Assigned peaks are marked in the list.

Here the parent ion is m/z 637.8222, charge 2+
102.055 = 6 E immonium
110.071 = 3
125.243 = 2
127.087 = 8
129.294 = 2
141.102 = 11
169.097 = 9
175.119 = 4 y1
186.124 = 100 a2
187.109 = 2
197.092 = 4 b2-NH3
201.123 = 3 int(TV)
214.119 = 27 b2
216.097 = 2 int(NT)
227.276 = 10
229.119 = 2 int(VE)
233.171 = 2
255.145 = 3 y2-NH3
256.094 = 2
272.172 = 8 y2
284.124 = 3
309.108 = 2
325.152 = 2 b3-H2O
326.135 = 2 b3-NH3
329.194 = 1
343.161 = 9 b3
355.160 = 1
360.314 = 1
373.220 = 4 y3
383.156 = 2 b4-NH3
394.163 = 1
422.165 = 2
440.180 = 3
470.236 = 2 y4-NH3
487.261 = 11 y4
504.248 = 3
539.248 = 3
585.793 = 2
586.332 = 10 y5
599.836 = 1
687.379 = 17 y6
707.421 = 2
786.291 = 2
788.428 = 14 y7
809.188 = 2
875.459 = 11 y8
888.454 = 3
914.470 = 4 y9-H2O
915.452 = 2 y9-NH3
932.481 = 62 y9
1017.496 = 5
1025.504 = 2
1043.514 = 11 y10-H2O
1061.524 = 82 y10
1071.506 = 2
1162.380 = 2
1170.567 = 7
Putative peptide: NVEGSTTVNTPR
Match confidence: 99%
Other candidates: none found
Mods: none; Molecular formula: C51H87N17O21; Calculated mass: 1273.6262 Da; Mass error: +2.8 ppm; Cleavages seen: 10 of 11; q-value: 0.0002; Neutral mass: 1273.630 Da; Specificity: one end was not made by the enzyme

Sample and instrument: Protease for the digest: trypsin. How were the ions fragmented? By HCD.